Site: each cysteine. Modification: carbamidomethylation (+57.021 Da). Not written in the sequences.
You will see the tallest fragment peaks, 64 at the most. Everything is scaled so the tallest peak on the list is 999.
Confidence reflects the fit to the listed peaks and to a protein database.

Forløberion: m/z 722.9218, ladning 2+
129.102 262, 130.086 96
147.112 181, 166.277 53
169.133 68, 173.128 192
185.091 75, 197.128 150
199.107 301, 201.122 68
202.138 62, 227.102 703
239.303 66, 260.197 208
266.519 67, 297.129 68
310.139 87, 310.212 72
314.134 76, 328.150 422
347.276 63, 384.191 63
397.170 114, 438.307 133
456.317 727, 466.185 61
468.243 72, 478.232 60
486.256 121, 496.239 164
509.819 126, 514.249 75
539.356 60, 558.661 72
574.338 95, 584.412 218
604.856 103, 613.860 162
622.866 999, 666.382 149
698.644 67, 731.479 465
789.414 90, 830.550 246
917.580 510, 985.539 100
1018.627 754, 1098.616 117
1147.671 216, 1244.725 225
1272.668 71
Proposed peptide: LSPETSVFKPVLK, 99%
Calculated monoisotopic mass: 1443.8337 Da
Share of listed intensity explained: 82%
Cleavages seen: 11 of 12
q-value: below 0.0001
Source protein: BatB-like protein (Fjoh_0720, A5FM12)
Taxon: Flavobacterium johnsoniae
Order not shown by the fragments: P10-V11
What each peak is: 129.10 y1-H2O, 130.09 y1-NH3, 147.11 y1, 169.13 int PV-CO, 173.13 a2, 185.09 int SP, 197.13 int PV, 199.11 int PE-CO, 201.12 b2, 227.10 int PE, 260.20 y2, 310.14 int PET-H2O, 310.21 int PVL, 314.13 int SPE, 328.15 int PET, 438.31 y4-H2O, 456.32 y4, 509.82 y9 2+, 514.25 int PETSV, 574.34 y10 2+, 584.41 y5, 613.86 y11-H2O 2+, 622.87 y11 2+, 666.38 y12 2+, 731.48 y6, 830.55 y7, 917.58 y8, 1018.63 y9, 1147.67 y10, 1244.73 y11

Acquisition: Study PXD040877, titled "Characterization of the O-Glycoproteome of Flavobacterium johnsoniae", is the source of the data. The origin of the sample is Flavobacterium johnsoniae UW101. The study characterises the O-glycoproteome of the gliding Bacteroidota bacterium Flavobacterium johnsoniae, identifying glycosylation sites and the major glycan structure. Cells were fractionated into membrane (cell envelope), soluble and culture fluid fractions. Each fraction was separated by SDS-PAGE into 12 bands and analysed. Recorded for this sample: strain: UW101; extract: SDS-PAGE gel bands, trypsin digest. The proteins were cleaved with trypsin. The instrument in this experiment was Orbitrap Fusion Lumos.